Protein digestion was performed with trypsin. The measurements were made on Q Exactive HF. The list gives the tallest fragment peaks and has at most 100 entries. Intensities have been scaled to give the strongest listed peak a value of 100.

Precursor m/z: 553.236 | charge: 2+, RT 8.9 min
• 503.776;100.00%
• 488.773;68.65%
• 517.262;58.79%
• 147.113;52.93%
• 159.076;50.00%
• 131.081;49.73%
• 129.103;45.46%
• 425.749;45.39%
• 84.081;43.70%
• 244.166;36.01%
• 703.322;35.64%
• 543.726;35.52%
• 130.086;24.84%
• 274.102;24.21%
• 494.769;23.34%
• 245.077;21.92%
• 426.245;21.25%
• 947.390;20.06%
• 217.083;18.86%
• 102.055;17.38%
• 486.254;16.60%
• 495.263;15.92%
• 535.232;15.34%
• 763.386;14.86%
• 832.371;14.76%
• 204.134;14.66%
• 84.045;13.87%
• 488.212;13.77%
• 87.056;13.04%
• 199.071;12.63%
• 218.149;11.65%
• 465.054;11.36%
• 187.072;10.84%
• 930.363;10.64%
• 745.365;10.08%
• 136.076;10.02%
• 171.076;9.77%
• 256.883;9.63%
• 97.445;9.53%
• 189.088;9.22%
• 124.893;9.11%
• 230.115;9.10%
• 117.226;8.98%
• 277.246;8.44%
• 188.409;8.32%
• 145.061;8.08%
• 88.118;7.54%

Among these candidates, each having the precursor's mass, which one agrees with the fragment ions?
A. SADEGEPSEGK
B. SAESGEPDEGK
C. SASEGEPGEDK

SADEGEPSEGK, labeled A. b and y ions matched: 8 for A, 4 for B and 3 for C.

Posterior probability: 0.99
Peak annotations:
  147.113 y1
  204.134 y2
  517.262 y5
  703.322 y7
  832.371 y8
  947.390 y9
  159.076 b2
  274.102 b3
  129.103 y1-H2O
  130.086 y1-NH3
  930.363 y9-NH3
  131.081 a2
  84.045 Imm-E-H2O
  84.081 Imm-K-NH3
  102.055 Imm-E